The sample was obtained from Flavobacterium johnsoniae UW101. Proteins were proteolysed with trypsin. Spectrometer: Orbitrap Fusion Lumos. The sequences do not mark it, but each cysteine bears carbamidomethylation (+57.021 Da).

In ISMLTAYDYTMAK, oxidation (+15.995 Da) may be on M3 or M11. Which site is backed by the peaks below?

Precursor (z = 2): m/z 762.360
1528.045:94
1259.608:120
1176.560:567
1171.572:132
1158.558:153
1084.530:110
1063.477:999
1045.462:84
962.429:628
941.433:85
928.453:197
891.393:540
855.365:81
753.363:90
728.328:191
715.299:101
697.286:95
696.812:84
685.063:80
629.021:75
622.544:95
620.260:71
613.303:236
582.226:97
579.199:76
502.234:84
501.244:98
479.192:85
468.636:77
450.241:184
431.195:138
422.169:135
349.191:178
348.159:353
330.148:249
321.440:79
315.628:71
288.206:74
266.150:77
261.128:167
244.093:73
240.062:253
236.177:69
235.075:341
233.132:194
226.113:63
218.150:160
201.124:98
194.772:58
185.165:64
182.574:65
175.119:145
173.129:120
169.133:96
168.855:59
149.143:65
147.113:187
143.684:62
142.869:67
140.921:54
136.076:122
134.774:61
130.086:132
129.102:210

The answer is M3, corresponding to ISM[+15.9949]LTAYDYTMAK. Localization to M3 is in line with y8 at 962.429, y9 at 1063.477 and y10 at 1176.560; localization to M11 is not.

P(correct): 99%
Matched peaks: 129.102 [y1-H2O]; 130.086 [y1-NH3]; 136.076 [immonium Y]; 147.113 [y1]; 173.129 [a2]; 201.124 [b2]; 218.150 [y2]; 233.132 [int M[+15.9949]L-CO]; 235.075 [int SM[+15.9949]]; 261.128 [int M[+15.9949]L]; 330.148 [b3-H2O]; 348.159 [b3]; 349.191 [y3]; 450.241 [y4]; 613.303 [y5]; 696.812 [y12-H2O²⁺]; 728.328 [y6]; 891.393 [y7]; 962.429 [y8]; 1045.462 [y9-H2O]; 1063.477 [y9]; 1158.558 [y10-H2O]; 1176.560 [y10]